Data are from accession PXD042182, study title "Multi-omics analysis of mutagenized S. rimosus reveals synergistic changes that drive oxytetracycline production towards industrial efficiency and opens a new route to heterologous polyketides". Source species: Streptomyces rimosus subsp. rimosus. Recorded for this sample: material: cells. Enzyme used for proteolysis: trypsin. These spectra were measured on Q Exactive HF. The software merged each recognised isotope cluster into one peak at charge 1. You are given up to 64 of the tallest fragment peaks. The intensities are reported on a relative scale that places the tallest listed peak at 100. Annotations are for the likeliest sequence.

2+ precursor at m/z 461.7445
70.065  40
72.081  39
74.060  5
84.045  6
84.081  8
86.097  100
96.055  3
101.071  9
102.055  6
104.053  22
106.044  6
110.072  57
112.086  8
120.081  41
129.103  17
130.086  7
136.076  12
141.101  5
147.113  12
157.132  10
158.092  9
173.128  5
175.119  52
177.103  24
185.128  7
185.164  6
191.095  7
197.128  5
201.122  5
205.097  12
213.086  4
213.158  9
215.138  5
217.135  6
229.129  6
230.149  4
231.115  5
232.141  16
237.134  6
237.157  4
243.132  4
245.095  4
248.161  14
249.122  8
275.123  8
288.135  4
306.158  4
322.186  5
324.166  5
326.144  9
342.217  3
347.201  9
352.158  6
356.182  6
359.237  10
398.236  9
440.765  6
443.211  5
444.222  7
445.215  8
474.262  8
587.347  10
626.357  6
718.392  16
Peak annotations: y1 +R at 175.12 | y3 +IA at 359.24 | y4 +D at 474.26 | y5 +L at 587.35 | y6 +M at 718.39 | b2 +GF at 205.10 | y1-NH3 at 158.09 | y2-NH3 at 229.13 | y3-NH3 at 342.22 | a2 at 177.10 | Imm-L/I at 86.10 | Imm-M at 104.05 | Imm-R-NH3 at 112.09 | Imm-F at 120.08
Call: GFMLDIAR
Assignment confidence: high, 99%
Elemental formula: C41H67N11O11S | Precursor mass error: +0.2 ppm | Intensity explained: 41% | Cleavages seen: 5 of 7 | Protein's organism: Streptomyces rimosus | Neutral mass: 921.474 Da | Order not shown by the fragments: G1-F2, I6-A7